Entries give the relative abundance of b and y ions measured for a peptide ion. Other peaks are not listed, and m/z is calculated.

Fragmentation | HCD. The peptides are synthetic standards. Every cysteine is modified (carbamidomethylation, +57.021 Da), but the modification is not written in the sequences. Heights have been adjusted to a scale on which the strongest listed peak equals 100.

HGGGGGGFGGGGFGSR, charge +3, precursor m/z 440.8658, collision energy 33
[
175.119: 9 "y1"
195.088: 10 "b2"
212.090: 1 "b6^2+"
233.624: 11 "y4^2+"
240.601: 3 "b7^2+"
252.109: 2 "b3"
262.151: 3 "y2"
290.646: 3 "y6^2+"
309.131: 2 "b4"
314.135: 8 "b8^2+"
319.172: 49 "y3"
342.646: 10 "b9^2+"
347.667: 1 "y8^2+"
366.152: 4 "b5"
371.157: 2 "b10^2+"
399.668: 1 "b11^2+"
421.201: 1 "y9^2+"
423.173: 12 "b6"
466.241: 20 "y4"
480.195: 100 "b7"
523.262: 23 "y5"
580.284: 28 "y6"
627.263: 9 "b8"
637.305: 29 "y7"
684.285: 4 "b9"
694.327: 46 "y8"
741.306: 1 "b10"
798.328: 1 "b11"
841.395: 1 "y9"
855.349: 2 "b12"
]

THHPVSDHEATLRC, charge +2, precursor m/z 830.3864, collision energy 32
[
239.114: 45 "b2"
376.173: 52 "b3"
620.318: 6 "y5"
642.804: 22 "y11^2+"
711.333: 35 "y12^2+"
886.420: 24 "y7"
1088.479: 10 "y9"
1187.547: 8 "y10"
1284.600: 100 "y11"
1421.659: 9 "y12"
]

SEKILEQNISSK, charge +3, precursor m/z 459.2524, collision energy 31
[
147.113: 31 "y1"
217.082: 21 "b2"
234.145: 43 "y2"
321.177: 100 "y3"
345.177: 12 "b3"
350.697: 2 "b6^2+"
434.261: 34 "y4"
458.261: 58 "b4"
459.748: 4 "y8^2+"
548.304: 46 "y5"
571.345: 33 "b5"
580.338: 10 "y10^2+"
676.362: 23 "y6"
700.388: 17 "b6"
805.405: 14 "y7"
828.446: 3 "b7"
918.489: 13 "y8"
942.489: 7 "b8"
1031.573: 3 "y9"
]

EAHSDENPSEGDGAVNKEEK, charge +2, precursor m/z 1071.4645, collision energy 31
[
338.146: 73 "b3"
405.198: 26 "y3"
425.178: 37 "b4"
533.293: 30 "y4"
540.205: 49 "b5"
647.336: 46 "y5"
669.247: 27 "b6"
783.290: 96 "b7"
874.463: 75 "y8"
971.425: 37 "y18^2+"
998.412: 23 "b19^2+"
1046.511: 35 "y10"
1268.466: 23 "b12"
1359.639: 100 "y13"
1804.783: 20 "y17"
]